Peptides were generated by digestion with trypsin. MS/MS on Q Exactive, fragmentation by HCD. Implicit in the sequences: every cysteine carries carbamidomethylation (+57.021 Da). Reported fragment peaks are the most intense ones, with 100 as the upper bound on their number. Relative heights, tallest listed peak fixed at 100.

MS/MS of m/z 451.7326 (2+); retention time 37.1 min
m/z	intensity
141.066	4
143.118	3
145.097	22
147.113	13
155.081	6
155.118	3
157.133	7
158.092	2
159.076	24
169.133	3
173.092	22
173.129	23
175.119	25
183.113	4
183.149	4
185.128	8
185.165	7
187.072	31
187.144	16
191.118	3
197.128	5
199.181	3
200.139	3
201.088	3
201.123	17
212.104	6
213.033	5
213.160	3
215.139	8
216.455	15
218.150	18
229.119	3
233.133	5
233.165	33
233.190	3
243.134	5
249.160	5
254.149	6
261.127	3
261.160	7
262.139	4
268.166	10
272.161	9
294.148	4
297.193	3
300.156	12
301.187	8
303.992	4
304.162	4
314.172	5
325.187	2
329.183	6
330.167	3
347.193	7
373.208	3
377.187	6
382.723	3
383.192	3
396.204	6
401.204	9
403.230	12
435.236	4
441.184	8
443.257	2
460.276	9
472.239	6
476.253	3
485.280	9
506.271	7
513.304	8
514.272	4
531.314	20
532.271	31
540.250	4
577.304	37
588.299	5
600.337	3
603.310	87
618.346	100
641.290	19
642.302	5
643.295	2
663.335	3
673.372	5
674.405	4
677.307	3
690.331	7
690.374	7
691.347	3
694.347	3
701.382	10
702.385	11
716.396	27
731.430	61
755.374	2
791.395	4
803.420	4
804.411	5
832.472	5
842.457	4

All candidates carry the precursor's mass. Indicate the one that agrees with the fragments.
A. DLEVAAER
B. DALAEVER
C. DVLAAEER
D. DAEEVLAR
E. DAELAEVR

B

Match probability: 99%
Fragment annotation: 158.092 (y1-NH3); 159.076 (a2); 175.119 (y1); 187.072 (b2); 272.161 (a3); 300.156 (b3); 304.162 (y2); 314.172 (LAE internal); 403.230 (y3); 532.271 (y4); 603.310 (y5); 716.396 (y6)
Probable co-eluting peptide: ATISALEAK (2+), giving 147.113 (y1); 173.092 (b2); 218.150 (y2); 347.193 (y3); 373.208 (b4); 460.276 (y4); 531.314 (y5); 618.346 (y6); 731.430 (y7); 832.472 (y8)